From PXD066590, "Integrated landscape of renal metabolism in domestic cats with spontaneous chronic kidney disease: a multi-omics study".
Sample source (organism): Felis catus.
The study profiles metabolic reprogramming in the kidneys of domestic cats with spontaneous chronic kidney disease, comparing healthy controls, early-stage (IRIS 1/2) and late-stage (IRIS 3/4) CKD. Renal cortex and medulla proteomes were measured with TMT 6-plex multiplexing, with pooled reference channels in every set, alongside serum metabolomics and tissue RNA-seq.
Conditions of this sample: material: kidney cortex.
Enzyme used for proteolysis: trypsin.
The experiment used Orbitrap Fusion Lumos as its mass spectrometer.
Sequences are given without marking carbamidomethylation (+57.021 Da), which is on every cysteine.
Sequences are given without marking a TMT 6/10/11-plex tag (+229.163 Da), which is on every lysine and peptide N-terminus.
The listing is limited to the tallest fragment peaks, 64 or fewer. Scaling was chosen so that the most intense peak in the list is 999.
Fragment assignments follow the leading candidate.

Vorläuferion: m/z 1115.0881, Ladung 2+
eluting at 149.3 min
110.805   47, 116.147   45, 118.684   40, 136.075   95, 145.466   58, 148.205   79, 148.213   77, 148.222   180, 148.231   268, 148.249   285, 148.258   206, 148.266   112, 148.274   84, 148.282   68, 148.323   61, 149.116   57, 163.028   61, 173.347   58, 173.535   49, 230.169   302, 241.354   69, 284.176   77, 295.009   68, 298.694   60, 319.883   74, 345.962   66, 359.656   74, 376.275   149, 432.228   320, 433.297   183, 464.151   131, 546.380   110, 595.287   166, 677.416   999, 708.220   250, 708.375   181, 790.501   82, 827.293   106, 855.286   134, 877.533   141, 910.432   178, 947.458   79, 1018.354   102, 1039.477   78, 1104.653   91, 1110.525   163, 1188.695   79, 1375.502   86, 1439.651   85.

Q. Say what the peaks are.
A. 376.275 y1 | 677.416 y4 | 790.501 y5 | 877.533 y6 | 432.228 b2 | 595.287 b3 | 708.375 b4 | 910.432 b6 | 1039.477 b7 | 136.075 immonium Y | 230.169 intact tag

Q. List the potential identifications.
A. SDYISDEALESLPGFK [98%]